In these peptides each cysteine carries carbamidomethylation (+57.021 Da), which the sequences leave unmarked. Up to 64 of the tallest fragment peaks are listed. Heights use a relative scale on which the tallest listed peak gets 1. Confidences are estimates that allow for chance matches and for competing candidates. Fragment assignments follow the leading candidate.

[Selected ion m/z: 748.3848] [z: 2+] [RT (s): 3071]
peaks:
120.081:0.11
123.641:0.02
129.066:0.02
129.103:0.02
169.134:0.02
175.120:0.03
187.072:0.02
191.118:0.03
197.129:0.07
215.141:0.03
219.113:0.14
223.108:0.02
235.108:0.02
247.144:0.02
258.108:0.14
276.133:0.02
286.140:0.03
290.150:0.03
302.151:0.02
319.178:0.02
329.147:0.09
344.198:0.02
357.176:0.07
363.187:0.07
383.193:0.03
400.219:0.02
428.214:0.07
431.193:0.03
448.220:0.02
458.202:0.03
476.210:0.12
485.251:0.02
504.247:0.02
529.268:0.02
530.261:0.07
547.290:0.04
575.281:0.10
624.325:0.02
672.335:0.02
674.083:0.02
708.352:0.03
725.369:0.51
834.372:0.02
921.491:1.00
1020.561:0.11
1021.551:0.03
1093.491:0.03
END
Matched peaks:
y1	175.120
y7	725.369
y7++	363.187
y9	921.491
y10	1020.561
b2	219.113
b3	290.150
b5	476.210
b6	575.281
b7	672.335
b5-H2O	458.202
a2	191.118
a5	448.220
a6	547.290
int(AG)	129.066
int(VP-CO)	169.134
int(GE)	187.072
int(VP)	197.129
int(AGE)	258.108
int(GEV)	286.140
int(AAGE)	329.147
int(AGEV)	357.176
int(GEVP)	383.193
immonium F	120.081
Top hit: FAAGEVPVPGPQNGR (0.99)
Matched intensity: 82% | Backbone bonds with an ion: 7 of 14 | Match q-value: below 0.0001 | Protein: NADH-quinone oxidoreductase chain 2 (nqo2, P29914) | Residues: 169-183 | Observed mass: 1494.755 Da

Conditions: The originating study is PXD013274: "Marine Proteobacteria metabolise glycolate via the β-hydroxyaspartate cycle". Origin (species): Paracoccus denitrificans PD1222. The sample: strain: PD1222; material: cells; time: mid-exponential phase; extract: SDS lysate, tryptic peptides (SP3). Digested with trypsin. Recorded on Q Exactive.